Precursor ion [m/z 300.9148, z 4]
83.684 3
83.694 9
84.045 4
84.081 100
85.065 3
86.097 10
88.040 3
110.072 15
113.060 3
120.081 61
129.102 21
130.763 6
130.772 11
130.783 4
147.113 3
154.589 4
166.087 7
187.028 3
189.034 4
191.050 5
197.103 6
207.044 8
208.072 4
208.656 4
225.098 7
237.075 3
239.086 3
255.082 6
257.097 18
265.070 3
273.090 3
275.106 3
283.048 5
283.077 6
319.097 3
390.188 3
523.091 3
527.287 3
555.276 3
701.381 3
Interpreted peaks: 84.081 = K-NH3 immonium | 120.081 = F immonium | 110.072 = H immonium | 166.087 = y1 | 555.276 = HFRN internal | 701.381 = y5
Proposed sequence: KSHFRNHKF (good, 90%)
PTMs: none | Chemical formula: C55H81N19O12 | Precursor error: -0.9 ppm | Intensity explained: 50% | Cleavages seen: 2 of 8 | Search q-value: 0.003 | Source protein: Tight junction-associated protein 1 (TJAP1, Q5JTD0) | Protein positions: 183-191 | Taxon: Homo sapiens | Residues the ladder does not order: K1-F4, R5-K8

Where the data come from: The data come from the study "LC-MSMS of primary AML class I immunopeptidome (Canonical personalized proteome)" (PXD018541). Taxon: Homo sapiens. The sample: material: leukemic blasts; clinical group: acute myeloid leukemia; extract: MHC class I peptides. These peptides were analyzed without prior protease digestion. MS used: Q Exactive HF.